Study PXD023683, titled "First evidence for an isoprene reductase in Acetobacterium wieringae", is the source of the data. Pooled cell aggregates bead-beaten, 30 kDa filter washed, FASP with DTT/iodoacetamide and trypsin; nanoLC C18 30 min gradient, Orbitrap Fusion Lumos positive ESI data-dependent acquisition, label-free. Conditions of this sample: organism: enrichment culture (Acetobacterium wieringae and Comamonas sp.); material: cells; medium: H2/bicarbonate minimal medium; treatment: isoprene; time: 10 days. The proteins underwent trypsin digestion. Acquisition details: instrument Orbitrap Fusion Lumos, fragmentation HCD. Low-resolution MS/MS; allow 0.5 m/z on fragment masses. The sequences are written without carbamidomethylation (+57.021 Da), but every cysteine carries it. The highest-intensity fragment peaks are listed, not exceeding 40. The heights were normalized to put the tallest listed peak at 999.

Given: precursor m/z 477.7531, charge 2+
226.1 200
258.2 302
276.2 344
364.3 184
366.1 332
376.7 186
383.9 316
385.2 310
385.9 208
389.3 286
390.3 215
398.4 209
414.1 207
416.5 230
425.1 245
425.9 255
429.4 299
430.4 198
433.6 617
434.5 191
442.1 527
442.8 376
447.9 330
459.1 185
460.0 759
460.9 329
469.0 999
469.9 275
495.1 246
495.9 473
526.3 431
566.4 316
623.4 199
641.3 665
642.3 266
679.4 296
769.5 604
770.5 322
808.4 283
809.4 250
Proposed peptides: {"ANKN[Deamidated]HIEK": 0.99}
Modified residues: deamidation on N4 | Molecular formula: C40H67N13O14 | Theoretical neutral mass: 953.4930 Da | Error: -1.5 ppm | Intensity explained: 38% | Backbone bonds with an ion: 6 of 7 | Precursor neutral mass: 953.492 Da | Stretches of unproven order: A1-N2
Peak labels:
226.1 200 ?
258.2 302 ?
276.2 344 y2+
364.3 184 ?
366.1 332 ?
376.7 186 ?
383.9 316 ?
385.2 310 y6++
385.9 208 ?
389.3 286 y3+
390.3 215 ?
398.4 209 ?
414.1 207 ?
416.5 230 ?
425.1 245 ?
425.9 255 ?
429.4 299 ?
430.4 198 ?
433.6 617 ?
434.5 191 ?
442.1 527 ?
442.8 376 ?
447.9 330 ?
459.1 185 ?
460.0 759 ?
460.9 329 ?
469.0 999 parent-H2O++
469.9 275 ?
495.1 246 ?
495.9 473 ?
526.3 431 y4+
566.4 316 b5+
623.4 199 ?
641.3 665 y5+
642.3 266 y5+ M+1
679.4 296 b6+
769.5 604 y6+
770.5 322 y6+ M+1
808.4 283 b7+
809.4 250 ?